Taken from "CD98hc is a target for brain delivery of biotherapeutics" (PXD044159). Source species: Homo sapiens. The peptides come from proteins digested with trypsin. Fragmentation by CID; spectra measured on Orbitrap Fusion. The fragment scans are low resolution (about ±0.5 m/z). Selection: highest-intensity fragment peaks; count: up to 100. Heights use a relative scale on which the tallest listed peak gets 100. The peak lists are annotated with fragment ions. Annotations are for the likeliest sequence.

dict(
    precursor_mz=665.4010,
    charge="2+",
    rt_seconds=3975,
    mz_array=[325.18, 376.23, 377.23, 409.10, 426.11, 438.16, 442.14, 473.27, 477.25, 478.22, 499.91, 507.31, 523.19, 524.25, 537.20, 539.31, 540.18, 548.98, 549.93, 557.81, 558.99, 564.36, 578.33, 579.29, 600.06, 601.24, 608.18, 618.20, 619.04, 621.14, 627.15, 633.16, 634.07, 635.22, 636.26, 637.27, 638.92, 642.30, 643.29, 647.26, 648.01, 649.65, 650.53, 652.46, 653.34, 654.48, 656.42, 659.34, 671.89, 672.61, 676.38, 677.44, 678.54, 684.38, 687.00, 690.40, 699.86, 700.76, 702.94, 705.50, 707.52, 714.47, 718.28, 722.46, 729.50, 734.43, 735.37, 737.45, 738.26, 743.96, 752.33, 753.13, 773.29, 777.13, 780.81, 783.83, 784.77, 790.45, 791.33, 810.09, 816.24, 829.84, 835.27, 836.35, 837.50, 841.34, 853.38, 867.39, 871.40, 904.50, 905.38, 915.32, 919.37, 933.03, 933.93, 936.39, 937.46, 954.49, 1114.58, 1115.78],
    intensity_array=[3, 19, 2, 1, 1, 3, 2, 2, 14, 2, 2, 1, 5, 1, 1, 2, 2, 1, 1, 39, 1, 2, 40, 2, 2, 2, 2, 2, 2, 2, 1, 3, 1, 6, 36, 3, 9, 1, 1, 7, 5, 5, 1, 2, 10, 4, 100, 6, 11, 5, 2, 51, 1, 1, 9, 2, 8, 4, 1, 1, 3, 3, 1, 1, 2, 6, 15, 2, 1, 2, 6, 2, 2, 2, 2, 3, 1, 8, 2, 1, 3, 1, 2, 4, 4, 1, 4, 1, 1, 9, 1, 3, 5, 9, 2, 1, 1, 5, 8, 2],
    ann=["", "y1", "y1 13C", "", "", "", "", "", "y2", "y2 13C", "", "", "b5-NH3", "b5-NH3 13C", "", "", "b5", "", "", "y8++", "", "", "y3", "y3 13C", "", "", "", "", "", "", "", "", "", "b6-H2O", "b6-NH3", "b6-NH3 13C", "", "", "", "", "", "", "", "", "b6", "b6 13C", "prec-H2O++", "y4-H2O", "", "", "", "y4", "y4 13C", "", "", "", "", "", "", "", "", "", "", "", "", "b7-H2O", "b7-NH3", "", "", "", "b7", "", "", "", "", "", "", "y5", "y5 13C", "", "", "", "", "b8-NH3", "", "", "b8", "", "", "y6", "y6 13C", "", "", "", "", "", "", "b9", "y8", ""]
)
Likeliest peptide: QSPINIVTTK[+229.1629] (99%)
Mods: a TMT 6/10/11-plex tag on K10; Formula: C56[13C]4H105N14[15N]O18; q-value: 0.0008; Species: Homo sapiens; Measured neutral mass: 1328.787 Da